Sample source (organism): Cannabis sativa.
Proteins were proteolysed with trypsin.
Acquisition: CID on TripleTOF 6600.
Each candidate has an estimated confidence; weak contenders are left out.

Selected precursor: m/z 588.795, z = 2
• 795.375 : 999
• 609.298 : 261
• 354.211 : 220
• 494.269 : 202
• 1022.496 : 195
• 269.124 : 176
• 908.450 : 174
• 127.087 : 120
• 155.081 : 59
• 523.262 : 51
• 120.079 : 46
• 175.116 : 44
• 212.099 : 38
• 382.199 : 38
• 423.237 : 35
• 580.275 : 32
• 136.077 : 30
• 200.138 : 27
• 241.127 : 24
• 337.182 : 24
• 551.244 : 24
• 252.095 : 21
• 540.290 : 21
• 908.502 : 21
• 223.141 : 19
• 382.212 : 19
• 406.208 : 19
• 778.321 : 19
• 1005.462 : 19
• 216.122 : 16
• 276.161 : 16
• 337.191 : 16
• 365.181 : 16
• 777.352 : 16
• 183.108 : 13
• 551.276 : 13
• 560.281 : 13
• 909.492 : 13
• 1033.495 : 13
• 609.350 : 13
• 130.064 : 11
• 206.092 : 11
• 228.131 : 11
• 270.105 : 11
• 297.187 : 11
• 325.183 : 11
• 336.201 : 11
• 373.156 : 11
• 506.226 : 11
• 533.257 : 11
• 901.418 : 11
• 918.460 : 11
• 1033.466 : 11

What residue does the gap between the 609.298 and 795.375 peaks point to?
The gap equals 186.077 and corresponds to tryptophan (W), which has a residue mass of 186.079.

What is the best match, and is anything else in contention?
GPNIWDAFTR, probability 0.99

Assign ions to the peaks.
795.375 y(6) | 609.298 y(5) | 354.211 a(4) | 494.269 y(4) | 1022.496 y(8) | 269.124 b(3) | 908.450 y(7) | 127.087 a(2) | 155.081 b(2) | 120.079 immonium F | 175.116 y(1) | 423.237 y(3) | 580.275 precursor-NH3(2+) | 200.138 internal NI-CO | 241.127 a(3) | 252.095 b(3)-NH3 | 382.212 b(4) | 406.208 y(3)-NH3 | 1005.462 y(8)-NH3 | 276.161 y(2) | 365.181 b(4)-NH3 | 551.276 y(9)-H2O(2+) | 560.281 y(9)(2+) | 228.131 internal NI | 325.183 internal PNI | 901.418 b(8)

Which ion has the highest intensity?
The peak at m/z 795.375 is the ion y(6), which here means the last 6 residues (WDAFTR), charge 1+.

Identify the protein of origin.
Uncharacterized protein (LOC115725002, A0A803Q8A1), residues 63 to 72 (other genes whose proteins hold it: 2).

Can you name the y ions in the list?
y1, y2, y3, y4, y5, y6, y7, y8 and y9.